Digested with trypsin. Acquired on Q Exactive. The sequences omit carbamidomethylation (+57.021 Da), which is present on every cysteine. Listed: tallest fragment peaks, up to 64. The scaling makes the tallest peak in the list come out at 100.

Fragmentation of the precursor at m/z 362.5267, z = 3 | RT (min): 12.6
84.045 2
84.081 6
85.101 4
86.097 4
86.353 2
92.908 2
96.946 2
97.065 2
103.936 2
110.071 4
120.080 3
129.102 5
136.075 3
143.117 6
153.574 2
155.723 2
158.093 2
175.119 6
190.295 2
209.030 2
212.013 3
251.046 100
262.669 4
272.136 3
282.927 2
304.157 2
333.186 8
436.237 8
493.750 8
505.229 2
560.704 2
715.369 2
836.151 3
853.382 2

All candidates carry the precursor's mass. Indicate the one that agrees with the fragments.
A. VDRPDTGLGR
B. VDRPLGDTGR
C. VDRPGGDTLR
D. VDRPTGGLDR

Candidate B, VDRPLGDTGR. Matched b and y ions by option: 4 for A, 6 for B, 4 for C and 4 for D.

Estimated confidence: very strong
Matched peaks: 86.10 -> imm(L/I), 158.09 -> y1-NH3, 175.12 -> y1, 333.19 -> y3, 436.24 -> y8++, 493.75 -> y9++, 505.23 -> y5, 715.37 -> y7